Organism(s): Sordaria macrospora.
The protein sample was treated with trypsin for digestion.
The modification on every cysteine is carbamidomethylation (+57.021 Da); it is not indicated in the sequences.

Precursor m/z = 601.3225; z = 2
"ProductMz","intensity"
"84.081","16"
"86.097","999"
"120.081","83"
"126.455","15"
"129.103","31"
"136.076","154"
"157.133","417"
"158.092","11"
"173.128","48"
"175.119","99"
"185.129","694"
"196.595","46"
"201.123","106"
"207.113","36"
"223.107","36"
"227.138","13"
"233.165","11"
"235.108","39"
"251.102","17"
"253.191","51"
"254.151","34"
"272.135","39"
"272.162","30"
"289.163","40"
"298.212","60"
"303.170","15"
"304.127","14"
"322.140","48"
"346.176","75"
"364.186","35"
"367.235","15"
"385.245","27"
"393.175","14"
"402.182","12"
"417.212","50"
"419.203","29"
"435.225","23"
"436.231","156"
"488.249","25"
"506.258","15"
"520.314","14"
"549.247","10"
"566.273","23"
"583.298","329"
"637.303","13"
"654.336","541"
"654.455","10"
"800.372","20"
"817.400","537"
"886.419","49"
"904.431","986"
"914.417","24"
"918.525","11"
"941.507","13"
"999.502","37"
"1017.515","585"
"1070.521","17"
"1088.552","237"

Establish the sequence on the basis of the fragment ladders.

The neutral mass of the precursor (m/z 601.3225, 2+) is 1200.630 Da.

y ladder, starting at 19.018 for water plus a proton, read from the C-terminus:
y1 175.119: +156.101 = R
y2 289.163: +114.044 = N
y3 436.231: +147.068 = F
y4 583.298: +147.067 = F
y5 654.336: +71.038 = A
y6 817.400: +163.064 = Y
y7 904.431: +87.031 = S
y8 1017.515: +113.084 = L/I
y9 1088.552: +71.037 = A
Subtracting the last y ion from MH+: 113.09 = L/I

Reading the b ions from the N-terminus, with a proton (1.007) as the start:
b2 185.129: +184.122 = maybe A + L/I; order not shown
b3 298.212: +113.083 = L/I
b4 385.245: +87.033 = S

So the match is IALSYAFFNR, and its mass works out to 1200.629 Da. These steps cannot tell L from I.

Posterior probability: 99%
Ions assigned: 175.119 -> y1 | 289.163 -> y2 | 436.231 -> y3 | 583.298 -> y4 | 654.336 -> y5 | 817.400 -> y6 | 904.431 -> y7 | 1017.515 -> y8 | 1088.552 -> y9 | 185.129 -> b2 | 298.212 -> b3 | 385.245 -> b4 | 158.092 -> y1-NH3 | 272.135 -> y2-NH3 | 419.203 -> y3-NH3 | 566.273 -> y4-NH3 | 637.303 -> y5-NH3 | 800.372 -> y6-NH3 | 886.419 -> y7-H2O | 999.502 -> y8-H2O | 367.235 -> b4-H2O | 157.133 -> a2 | 173.128 -> int(LS-CO) | 201.123 -> int(LS) | 207.113 -> int(YA-CO) | 223.107 -> int(SY-CO) | 235.108 -> int(YA) | 251.102 -> int(SY) | 254.151 -> int(ALS-H2O) | 272.162 -> int(ALS) | 304.127 -> int(SYA-H2O) | 322.140 -> int(SYA) | 346.176 -> int(LSY-H2O) | 364.186 -> int(LSY) | 435.225 -> int(ALSY) | 86.097 -> immonium L/I | 120.081 -> immonium F | 136.076 -> immonium Y